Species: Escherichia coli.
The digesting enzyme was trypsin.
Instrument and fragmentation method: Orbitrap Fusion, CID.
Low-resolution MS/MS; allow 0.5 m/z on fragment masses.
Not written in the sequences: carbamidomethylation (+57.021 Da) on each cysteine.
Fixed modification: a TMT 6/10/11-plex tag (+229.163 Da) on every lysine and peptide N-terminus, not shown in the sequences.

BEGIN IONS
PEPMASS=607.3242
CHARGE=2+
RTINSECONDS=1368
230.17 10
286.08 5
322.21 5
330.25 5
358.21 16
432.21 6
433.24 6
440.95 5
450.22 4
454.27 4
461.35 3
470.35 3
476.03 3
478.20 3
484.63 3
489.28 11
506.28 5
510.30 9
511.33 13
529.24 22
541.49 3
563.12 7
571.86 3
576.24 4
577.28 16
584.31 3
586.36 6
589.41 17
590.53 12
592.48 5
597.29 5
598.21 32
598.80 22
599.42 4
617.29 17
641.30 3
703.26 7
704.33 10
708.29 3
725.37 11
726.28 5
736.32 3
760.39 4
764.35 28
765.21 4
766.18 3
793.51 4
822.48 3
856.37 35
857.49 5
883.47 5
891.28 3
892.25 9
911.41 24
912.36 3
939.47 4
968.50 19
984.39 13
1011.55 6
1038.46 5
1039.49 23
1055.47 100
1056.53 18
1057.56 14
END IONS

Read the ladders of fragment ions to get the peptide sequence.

The 2+ precursor ion, m/z 607.3242, has neutral mass 1212.634 Da.

y ions in order from the C-terminus, measured from water plus a proton (19.018):
y(n) 450.22: +431.20 = a gap, left open
y(n) 597.29: +147.07 = F
y(n) 725.37: +128.08 = Q
y(n) 856.37: +131.00 = M
The whole peptide (MH+) lies 357.27 above the last y ion, matching Q with the terminal +229.16

b series | from N-terminus | start H+ (1.007):
b1 358.21: +357.20 = Q with the terminal +229.16
b2 489.28: +131.07 = M
b3 617.29: +128.01 = Q
b4 764.35: +147.06 = F
b5 911.41: +147.06 = F
b6 968.50: +57.09 = G
b7 1039.49: +70.99 = A
From the final b ion to the whole peptide (MH+ minus water): 156.14 = R

Peptide: QMQFFGAR | calculated mass: 1212.628 Da.

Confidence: almost certain, 99%
Fragment ions: 286.08 (y3-NH3), 330.25 (a1), 358.21 (b1), 432.21 (y4-H2O), 433.24 (y4-NH3), 450.22 (y4), 461.35 (a2), 489.28 (b2), 589.41 (a3), 597.29 (y5), 598.21 (p-H2O 2+), 617.29 (b3), 708.29 (y6-NH3), 725.37 (y6), 726.28 (y6 M+1), 736.32 (a4), 764.35 (b4), 765.21 (b4 M+1), 856.37 (y7), 857.49 (y7 M+1), 883.47 (a5), 911.41 (b5), 912.36 (b5 M+1), 968.50 (b6), 1011.55 (a7), 1039.49 (b7)